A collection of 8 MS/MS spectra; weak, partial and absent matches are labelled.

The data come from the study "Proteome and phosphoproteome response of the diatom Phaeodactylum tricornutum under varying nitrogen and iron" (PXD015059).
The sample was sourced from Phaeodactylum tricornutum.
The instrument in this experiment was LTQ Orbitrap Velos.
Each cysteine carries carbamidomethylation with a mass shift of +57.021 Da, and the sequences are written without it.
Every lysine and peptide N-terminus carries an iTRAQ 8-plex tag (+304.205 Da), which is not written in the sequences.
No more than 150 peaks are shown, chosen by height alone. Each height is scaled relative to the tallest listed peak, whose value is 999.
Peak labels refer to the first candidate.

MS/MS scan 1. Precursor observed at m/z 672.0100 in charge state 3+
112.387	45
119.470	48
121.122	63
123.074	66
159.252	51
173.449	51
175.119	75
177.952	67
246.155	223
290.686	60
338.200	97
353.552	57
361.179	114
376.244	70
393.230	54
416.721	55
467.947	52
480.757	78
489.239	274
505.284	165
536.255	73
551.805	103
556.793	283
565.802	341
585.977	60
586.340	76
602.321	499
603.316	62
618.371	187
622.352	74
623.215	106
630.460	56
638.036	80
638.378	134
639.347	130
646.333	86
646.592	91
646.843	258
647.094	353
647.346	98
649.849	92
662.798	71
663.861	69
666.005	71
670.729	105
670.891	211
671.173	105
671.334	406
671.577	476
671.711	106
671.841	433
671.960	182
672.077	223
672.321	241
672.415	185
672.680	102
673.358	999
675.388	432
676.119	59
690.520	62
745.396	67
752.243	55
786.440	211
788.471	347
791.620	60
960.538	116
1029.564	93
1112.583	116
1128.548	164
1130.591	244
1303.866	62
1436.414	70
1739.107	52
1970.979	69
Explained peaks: 175.119: y1 +R | 246.155: y2 +A | 361.179: y3 +D | 489.239: y4 +Q | 602.321: y5 +L | 786.440: y7 +LA | 376.244: b1 +A | 505.284: b2 +E | 618.371: b3 +L | 675.388: b4 +G | 788.471: b5 +L | 960.538: b7 +GD | 1128.548: y11-H3PO4 | 649.849: y13-H3PO4 2+ | 1029.564: b8-H3PO4 | 1130.591: b9-H3PO4 | 639.347: prec-H3PO4 3+ | 666.005: prec-H2O 3+ | 121.122: reporter ion | 603.316: y5 13C
Sequence: AELGLGDS(ph)TLALQDAR
Probability correct: 80%
Next best: AELGLGDST(ph)LALQDAR (confidence 15%)
The fragments leave the site open.

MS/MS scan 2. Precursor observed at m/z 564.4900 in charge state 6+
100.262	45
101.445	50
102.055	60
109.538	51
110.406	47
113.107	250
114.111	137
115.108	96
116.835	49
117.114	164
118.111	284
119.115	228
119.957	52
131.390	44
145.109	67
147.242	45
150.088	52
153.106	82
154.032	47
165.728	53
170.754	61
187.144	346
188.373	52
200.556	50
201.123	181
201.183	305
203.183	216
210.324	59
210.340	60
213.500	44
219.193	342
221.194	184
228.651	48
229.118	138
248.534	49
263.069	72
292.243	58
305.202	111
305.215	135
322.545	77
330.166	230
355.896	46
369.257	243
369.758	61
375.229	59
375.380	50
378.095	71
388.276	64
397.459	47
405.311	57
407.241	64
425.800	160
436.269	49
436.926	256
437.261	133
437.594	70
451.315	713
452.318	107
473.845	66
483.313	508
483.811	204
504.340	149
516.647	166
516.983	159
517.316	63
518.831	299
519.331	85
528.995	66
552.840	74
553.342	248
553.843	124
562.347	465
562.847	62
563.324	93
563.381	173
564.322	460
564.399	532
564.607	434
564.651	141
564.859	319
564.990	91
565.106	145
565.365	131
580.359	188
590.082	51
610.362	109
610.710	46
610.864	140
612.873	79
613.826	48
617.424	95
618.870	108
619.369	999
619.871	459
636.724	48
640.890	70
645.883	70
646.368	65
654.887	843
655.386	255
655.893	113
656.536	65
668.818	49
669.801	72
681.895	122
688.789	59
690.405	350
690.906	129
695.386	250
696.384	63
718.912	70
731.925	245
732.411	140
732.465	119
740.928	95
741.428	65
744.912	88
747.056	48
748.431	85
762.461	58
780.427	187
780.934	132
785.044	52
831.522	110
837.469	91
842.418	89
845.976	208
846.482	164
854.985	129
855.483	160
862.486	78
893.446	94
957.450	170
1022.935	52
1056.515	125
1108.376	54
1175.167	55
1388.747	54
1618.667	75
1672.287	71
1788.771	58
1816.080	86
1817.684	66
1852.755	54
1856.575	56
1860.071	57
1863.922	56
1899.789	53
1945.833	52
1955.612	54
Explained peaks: 451.315: y1 +K | 580.359: y2 +E | 695.386: y3 +D | 842.418: y4 +M(ox) | 957.450: y5 +D | 1056.515: y6 +V | 744.912: y7 2+ +K | 780.427: y8 2+ +A | 369.257: b1 2+ +K | 425.800: b2 2+ +L | 483.313: b3 2+ +D | 518.831: b4 2+ +A | 562.347: b5 2+ +S | 619.369: b6 2+ +N | 654.887: b7 2+ +A | 690.405: b8 2+ +A | 740.928: b9 2+ +T | 854.985: b11 2+ +LD | 893.446: y5-CH4SO | 748.431: y8-CH4SO 2+ | 553.342: b5-H2O 2+ | 610.362: b6-H2O 2+ | 645.883: b7-H2O 2+ | 646.368: b7-NH3 2+ | 681.895: b8-NH3 2+ | 731.925: b9-H2O 2+ | 732.411: b9-NH3 2+ | 845.976: b11-H2O 2+ | 564.322: prec 6+ | 201.123: int LD-CO | 229.118: int LD | 263.069: int DM(ox) | 330.166: int TLD | 378.095: int DM(ox)D | 504.340: int AK | 617.424: int IAK | 102.055: imm. E | 305.215: intact tag | 113.107: reporter ion | 114.111: reporter ion | 115.108: reporter ion | 117.114: reporter ion | 118.111: reporter ion | 119.115: reporter ion | 369.758: b1 2+ 13C | 452.318: y1 13C | 483.811: b3 2+ 13C | 519.331: b4 2+ 13C | 553.843: b5-H2O 2+ 13C | 562.847: b5 2+ 13C | 610.864: b6-H2O 2+ 13C | 619.871: b6 2+ 13C | 655.386: b7 2+ 13C | 655.893: b7 2+ 13C2 | 690.906: b8 2+ 13C | 696.384: y3 13C | 741.428: b9 2+ 13C | 780.934: y8 2+ 13C | 846.482: b11-H2O 2+ 13C | 855.483: b11 2+ 13C
Sequence: KLDASNAATLDIAKVDM(ox)DEK isolated at M+1
Probability correct: 99%
Mods: oxidation on M17; Molecular formula: C118[13C]28H250N36[15N]4O47S

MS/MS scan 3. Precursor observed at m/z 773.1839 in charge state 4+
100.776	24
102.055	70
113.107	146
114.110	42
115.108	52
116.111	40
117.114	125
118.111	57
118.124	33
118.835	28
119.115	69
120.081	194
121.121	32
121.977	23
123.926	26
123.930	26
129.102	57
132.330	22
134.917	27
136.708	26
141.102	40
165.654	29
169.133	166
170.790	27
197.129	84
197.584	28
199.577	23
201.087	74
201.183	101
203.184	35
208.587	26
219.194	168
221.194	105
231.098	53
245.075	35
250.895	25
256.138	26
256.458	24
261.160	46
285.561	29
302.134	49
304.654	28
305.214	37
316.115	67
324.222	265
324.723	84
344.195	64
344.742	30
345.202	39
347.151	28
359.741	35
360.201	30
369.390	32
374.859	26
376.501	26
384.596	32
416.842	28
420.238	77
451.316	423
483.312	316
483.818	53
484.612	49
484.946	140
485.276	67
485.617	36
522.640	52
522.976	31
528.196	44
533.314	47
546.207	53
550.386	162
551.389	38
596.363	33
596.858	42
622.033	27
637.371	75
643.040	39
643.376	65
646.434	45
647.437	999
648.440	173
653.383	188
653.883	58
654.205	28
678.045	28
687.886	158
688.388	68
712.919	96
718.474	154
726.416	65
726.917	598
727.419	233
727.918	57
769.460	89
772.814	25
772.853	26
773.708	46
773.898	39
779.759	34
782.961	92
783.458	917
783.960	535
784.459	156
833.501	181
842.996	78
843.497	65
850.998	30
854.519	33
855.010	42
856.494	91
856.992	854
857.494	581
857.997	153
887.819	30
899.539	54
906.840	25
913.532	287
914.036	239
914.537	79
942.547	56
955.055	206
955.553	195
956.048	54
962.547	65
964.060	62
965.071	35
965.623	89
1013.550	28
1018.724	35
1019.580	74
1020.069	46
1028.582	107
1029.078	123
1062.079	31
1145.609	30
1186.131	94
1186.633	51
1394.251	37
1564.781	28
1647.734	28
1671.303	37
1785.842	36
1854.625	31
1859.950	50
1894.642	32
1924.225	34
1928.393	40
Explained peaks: 451.316: y1 +K | 550.386: y2 +V | 647.437: y3 +P | 324.222: y3 2+ | 718.474: y4 +A | 359.741: y4 2+ | 833.501: y5 +D | 962.547: y6 +E | 420.238: b1 +D | 965.623: b3 +LK | 483.312: b3 2+ | 596.363: b5 2+ +PE | 653.383: b6 2+ +N | 726.917: b7 2+ +F | 783.458: b8 2+ +L | 856.992: b9 2+ +F | 913.532: b10 2+ +L | 964.060: b11 2+ +T | 1028.582: b12 2+ +E | 1186.131: b15 2+ +AED | 955.055: b11-H2O 2+ | 1019.580: b12-H2O 2+ | 1020.069: b12-NH3 2+ | 169.133: int PV-CO | 197.129: int PV | 201.087: int EA | 231.098: int TE | 245.075: int ED | 261.160: int FL | 302.134: int TEA | 316.115: int AED | 102.055: imm. E | 305.214: intact tag | 113.107: reporter ion | 114.110: reporter ion | 115.108: reporter ion | 116.111: reporter ion | 117.114: reporter ion | 118.111: reporter ion | 119.115: reporter ion | 121.121: reporter ion | 324.723: y3 2+ 13C | 483.818: b3 2+ 13C | 551.389: y2 13C | 596.858: b5 2+ 13C | 648.440: y3 13C | 653.883: b6 2+ 13C | 727.419: b7 2+ 13C | 727.918: b7 2+ 13C2 | 783.960: b8 2+ 13C | 784.459: b8 2+ 13C2 | 857.494: b9 2+ 13C | 857.997: b9 2+ 13C2 | 914.036: b10 2+ 13C | 914.537: b10 2+ 13C2 | 955.553: b11-H2O 2+ 13C | 956.048: b11-H2O 2+ 13C2 | 1029.078: b12 2+ 13C | 1186.633: b15 2+ 13C
Sequence: DLKPENFLFLTEAEDAPVK isolated at M+1
Probability correct: 99%
Mods: only the fixed ones; Molecular formula: C121[13C]21H226N31[15N]3O41

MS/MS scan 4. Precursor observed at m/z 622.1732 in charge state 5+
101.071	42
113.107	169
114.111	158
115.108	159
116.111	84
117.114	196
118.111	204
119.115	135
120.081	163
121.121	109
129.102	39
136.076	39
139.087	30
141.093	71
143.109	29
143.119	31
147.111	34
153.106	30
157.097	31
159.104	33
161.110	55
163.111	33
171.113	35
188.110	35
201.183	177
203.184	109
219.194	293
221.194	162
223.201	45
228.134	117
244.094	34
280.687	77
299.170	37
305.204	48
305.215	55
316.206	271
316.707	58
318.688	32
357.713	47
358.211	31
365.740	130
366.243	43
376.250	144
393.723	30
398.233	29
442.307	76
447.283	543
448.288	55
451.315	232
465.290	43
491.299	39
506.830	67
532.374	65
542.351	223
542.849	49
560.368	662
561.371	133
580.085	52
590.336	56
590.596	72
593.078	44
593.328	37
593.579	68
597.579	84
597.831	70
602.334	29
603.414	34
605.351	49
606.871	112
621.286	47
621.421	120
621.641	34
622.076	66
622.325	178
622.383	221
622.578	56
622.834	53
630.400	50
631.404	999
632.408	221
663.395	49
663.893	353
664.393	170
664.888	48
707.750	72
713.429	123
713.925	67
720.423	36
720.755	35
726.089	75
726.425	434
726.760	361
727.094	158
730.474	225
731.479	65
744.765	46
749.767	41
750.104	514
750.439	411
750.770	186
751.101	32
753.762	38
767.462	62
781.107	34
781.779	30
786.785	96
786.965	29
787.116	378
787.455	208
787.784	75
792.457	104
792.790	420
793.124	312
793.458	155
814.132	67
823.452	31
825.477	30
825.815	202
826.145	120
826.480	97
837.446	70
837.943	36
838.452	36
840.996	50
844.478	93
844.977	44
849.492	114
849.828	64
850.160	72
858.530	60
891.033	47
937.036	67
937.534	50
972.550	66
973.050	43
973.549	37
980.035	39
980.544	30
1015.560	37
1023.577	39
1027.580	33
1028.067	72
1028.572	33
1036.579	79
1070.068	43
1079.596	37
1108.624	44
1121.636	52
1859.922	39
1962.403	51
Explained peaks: 451.315: y1 +K | 442.307: y2 2+ +K | 506.830: y3 2+ +E | 542.351: y4 2+ +A | 606.871: y5 2+ +E | 663.893: y6 2+ +N | 713.429: y7 2+ +V | 786.965: y8 2+ +F | 844.478: y9 2+ +D | 726.425: y11 3+ +GK | 750.104: y12 3+ +A | 792.790: y13 3+ +Q | 825.815: y14 3+ +V | 849.492: y15 3+ +A | 376.250: b1 +A | 447.283: b2 +A | 560.368: b3 +I | 631.404: b4 +A | 730.474: b5 +V | 858.530: b6 +Q | 767.462: b10 2+ | 840.996: b11 2+ +F | 532.374: a3 | 603.414: a4 | 143.119: int AV-CO | 171.113: int AV | 228.134: int VQ | 244.094: int NE | 299.170: int AVQ | 561.371: int AGK | 605.351: int GKD | 101.071: imm. Q | 305.215: intact tag | 113.107: reporter ion | 114.111: reporter ion | 115.108: reporter ion | 116.111: reporter ion | 117.114: reporter ion | 118.111: reporter ion | 119.115: reporter ion | 121.121: reporter ion | 448.288: b2 13C | 542.849: y4 2+ 13C | 632.408: b4 13C | 664.393: y6 2+ 13C | 664.888: y6 2+ 13C2 | 713.925: y7 2+ 13C | 726.760: y11 3+ 13C | 727.094: y11 3+ 13C2 | 731.479: b5 13C | 750.439: y12 3+ 13C | 750.770: y12 3+ 13C2 | 751.101: y12 3+ 13C3 | 787.455: y8 2+ 13C | 793.124: y13 3+ 13C | 793.458: y13 3+ 13C2 | 826.145: y14 3+ 13C | 826.480: y14 3+ 13C2 | 844.977: y9 2+ 13C | 849.828: y15 3+ 13C | 850.160: y15 3+ 13C2
Sequence: AAIAVQAGKDFVNEAEKK isolated at M+1
Probability correct: 99%
Mods: only the fixed ones; Molecular formula: C111[13C]28H233N35[15N]4O39

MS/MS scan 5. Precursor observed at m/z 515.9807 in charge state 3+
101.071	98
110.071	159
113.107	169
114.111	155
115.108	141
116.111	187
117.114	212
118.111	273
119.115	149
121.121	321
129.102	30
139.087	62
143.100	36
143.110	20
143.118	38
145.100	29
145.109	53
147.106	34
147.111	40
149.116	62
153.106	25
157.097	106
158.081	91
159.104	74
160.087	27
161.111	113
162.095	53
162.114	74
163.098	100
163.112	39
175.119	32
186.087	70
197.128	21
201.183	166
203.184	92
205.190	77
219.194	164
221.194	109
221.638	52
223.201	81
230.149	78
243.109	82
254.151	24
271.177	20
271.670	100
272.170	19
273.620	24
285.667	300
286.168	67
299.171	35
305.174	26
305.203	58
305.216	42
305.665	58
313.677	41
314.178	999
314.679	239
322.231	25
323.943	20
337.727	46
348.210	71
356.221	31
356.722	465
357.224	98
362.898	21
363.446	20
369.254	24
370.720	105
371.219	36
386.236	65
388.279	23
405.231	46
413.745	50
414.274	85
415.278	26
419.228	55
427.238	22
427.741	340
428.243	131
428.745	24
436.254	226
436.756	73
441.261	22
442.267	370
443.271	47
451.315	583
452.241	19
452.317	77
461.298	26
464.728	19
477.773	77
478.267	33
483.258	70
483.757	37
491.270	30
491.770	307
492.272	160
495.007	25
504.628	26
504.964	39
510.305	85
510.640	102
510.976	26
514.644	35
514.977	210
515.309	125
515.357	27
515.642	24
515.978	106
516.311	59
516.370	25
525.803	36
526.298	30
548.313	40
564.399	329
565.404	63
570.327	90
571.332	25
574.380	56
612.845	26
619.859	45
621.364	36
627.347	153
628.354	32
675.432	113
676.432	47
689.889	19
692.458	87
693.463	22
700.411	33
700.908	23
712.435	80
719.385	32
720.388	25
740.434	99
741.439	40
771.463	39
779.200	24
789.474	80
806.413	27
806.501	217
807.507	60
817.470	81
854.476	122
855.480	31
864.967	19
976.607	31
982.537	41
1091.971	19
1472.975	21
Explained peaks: 451.315: y1 +K | 564.399: y2 +L | 692.458: y3 +Q | 806.501: y4 +N | 976.607: y6 +GI | 442.267: b1 +H | 221.638: b1 2+ | 570.327: b2 +Q | 285.667: b2 2+ | 627.347: b3 +G | 314.178: b3 2+ | 740.434: b4 +I | 370.720: b4 2+ | 854.476: b5 +N | 427.741: b5 2+ | 982.537: b6 +Q | 491.770: b6 2+ | 548.313: b7 2+ +L | 675.432: y3-NH3 | 789.474: y4-NH3 | 305.174: b3-H2O 2+ | 305.665: b3-NH3 2+ | 419.228: b5-NH3 2+ | 483.258: b6-NH3 2+ | 414.274: a1 | 712.435: a4 | 510.305: prec-NH3 3+ | 515.978: prec 3+ | 186.087: int QG | 243.109: int NQ | 299.171: int QGI | 101.071: imm. Q | 110.071: imm. H | 305.216: intact tag | 113.107: reporter ion | 114.111: reporter ion | 115.108: reporter ion | 116.111: reporter ion | 117.114: reporter ion | 118.111: reporter ion | 119.115: reporter ion | 121.121: reporter ion | 286.168: b2 2+ 13C | 314.679: b3 2+ 13C | 371.219: b4 2+ 13C | 415.278: a1 13C | 428.243: b5 2+ 13C | 428.745: b5 2+ 13C2 | 443.271: b1 13C | 452.317: y1 13C | 483.757: b6-NH3 2+ 13C | 492.272: b6 2+ 13C | 510.640: prec-NH3 3+ 13C | 510.976: prec-NH3 3+ 13C2 | 516.311: prec 3+ 13C | 565.404: y2 13C | 571.332: b2 13C | 628.354: b3 13C | 676.432: y3-NH3 13C | 693.463: y3 13C | 741.439: b4 13C | 807.507: y4 13C | 855.480: b5 13C
Sequence: HQGINQLK
Probability correct: 99%
Mods: only the fixed ones; Molecular formula: C54[13C]14H116N20[15N]2O18; Precursor mass error: -2.9 ppm

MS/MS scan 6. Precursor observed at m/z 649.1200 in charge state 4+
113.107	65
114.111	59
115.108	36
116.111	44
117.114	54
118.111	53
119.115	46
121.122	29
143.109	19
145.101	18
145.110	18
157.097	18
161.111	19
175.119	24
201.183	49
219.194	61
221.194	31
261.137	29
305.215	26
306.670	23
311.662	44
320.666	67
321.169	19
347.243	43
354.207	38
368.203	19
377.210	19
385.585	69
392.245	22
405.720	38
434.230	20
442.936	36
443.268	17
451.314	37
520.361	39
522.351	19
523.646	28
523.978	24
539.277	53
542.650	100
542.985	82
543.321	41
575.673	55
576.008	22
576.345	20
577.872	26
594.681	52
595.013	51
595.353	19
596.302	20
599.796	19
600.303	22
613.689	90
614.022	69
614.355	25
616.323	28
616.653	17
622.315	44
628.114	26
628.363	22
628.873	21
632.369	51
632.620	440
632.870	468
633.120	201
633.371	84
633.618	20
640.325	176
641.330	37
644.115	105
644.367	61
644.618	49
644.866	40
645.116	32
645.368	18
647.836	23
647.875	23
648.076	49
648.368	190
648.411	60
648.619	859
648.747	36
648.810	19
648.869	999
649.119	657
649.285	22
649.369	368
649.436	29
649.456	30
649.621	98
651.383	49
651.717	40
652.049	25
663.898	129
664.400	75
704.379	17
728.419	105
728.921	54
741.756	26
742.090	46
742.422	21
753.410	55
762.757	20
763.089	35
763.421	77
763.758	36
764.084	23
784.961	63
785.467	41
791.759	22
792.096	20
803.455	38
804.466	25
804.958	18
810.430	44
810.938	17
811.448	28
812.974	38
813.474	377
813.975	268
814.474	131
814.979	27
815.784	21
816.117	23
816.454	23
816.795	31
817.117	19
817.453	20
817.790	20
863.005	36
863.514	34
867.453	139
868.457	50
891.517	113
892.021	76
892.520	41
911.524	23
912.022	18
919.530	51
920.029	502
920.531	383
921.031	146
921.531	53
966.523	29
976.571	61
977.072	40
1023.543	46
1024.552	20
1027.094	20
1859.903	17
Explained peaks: nothing assigned
Sequence: no confident match

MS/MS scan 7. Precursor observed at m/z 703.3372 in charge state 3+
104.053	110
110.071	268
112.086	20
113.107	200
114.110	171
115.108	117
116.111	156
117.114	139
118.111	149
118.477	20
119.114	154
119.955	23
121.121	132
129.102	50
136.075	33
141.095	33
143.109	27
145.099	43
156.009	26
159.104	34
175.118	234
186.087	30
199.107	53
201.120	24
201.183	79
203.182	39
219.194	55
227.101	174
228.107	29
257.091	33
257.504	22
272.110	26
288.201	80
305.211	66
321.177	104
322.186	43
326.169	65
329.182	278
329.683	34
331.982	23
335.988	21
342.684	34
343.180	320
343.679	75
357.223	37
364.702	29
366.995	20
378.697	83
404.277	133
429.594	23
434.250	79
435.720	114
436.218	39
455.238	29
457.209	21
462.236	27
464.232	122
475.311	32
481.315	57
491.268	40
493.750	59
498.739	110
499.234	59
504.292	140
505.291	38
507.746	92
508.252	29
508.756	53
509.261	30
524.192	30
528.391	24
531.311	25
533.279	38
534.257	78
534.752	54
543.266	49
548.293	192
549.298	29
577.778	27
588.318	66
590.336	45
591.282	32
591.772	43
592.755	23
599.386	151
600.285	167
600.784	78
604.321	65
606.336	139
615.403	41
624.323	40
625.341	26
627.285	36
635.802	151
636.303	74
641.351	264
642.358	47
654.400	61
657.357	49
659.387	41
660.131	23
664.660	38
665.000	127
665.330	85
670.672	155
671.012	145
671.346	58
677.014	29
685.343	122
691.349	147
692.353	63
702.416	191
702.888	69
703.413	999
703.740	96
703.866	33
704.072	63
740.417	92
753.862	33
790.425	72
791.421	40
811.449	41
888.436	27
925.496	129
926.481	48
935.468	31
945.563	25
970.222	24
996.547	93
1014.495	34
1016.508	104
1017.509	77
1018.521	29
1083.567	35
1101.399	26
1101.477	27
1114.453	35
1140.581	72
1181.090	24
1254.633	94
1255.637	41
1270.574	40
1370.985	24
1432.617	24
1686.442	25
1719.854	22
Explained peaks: 175.118: y1 +R | 288.201: y2 +L | 228.107: y3 2+ +S(ph) | 591.282: y10 2+ | 434.250: b1 +E | 491.268: b2 +G | 548.293: b3 +G | 685.343: b4 +H | 343.180: b4 2+ | 378.697: b5 2+ +A | 435.720: b6 2+ +N | 464.232: b7 2+ +G | 1014.495: b8 +S | 507.746: b8 2+ | 543.266: b9 2+ +A | 600.285: b10 2+ +N | 1270.574: b11 +A | 635.802: b11 2+ | 753.862: b13 2+ +VH | 357.223: y3-H3PO4 | 504.292: y4-H3PO4 | 641.351: y5-H3PO4 | 321.177: y5-H3PO4 2+ | 740.417: y6-H3PO4 | 811.449: y7-H3PO4 | 925.496: y8-H3PO4 | 996.547: y9-H3PO4 | 1083.567: y10-H3PO4 | 1140.581: y11-H3PO4 | 1254.633: y12-H3PO4 | 498.739: b8-H2O 2+ | 499.234: b8-NH3 2+ | 534.257: b9-H2O 2+ | 534.752: b9-NH3 2+ | 591.772: b10-NH3 2+ | 627.285: b11-NH3 2+ | 657.357: a4 | 670.672: prec-H3PO4 3+ | 186.087: int AN | 455.238: int AVHF | 110.071: imm. H | 112.086: imm. R-NH3 | 305.211: intact tag | 113.107: reporter ion | 114.110: reporter ion | 115.108: reporter ion | 116.111: reporter ion | 117.114: reporter ion | 118.111: reporter ion | 119.114: reporter ion | 121.121: reporter ion | 343.679: b4 2+ 13C | 436.218: b6 2+ 13C | 505.291: y4-H3PO4 13C | 508.252: b8 2+ 13C | 549.298: b3 13C | 600.784: b10 2+ 13C | 636.303: b11 2+ 13C | 642.358: y5-H3PO4 13C | 671.012: prec-H3PO4 3+ 13C | 671.346: prec-H3PO4 3+ 13C2 | 1255.637: y12-H3PO4 13C
Sequence: EGGHANGSANAVHFS(ph)LR
Probability correct: 99%
Mods: phosphorylation on S15; Molecular formula: C79[13C]7H135N29[15N]O30P; Precursor mass error: -0.3 ppm

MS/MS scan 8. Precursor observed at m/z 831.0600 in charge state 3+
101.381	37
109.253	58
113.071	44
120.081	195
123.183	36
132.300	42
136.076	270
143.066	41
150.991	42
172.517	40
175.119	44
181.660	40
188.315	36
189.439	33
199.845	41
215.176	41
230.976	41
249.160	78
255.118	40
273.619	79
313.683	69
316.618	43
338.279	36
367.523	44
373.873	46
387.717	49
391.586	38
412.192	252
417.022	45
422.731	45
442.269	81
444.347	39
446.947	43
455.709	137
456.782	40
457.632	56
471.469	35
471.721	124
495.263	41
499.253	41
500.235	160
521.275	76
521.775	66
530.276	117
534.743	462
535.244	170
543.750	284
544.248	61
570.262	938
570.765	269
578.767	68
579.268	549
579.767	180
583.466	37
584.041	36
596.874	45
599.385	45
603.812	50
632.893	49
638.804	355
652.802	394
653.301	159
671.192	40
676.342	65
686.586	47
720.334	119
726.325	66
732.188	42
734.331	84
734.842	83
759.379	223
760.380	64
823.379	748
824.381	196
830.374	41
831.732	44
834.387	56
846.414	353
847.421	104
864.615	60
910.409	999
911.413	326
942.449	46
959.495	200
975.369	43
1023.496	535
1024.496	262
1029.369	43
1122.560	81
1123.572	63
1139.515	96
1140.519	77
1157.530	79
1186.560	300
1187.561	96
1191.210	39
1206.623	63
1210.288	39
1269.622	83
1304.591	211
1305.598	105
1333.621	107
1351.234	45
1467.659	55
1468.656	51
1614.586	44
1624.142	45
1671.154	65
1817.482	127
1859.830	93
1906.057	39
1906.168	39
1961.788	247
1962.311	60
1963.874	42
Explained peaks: nothing assigned
Sequence: unassigned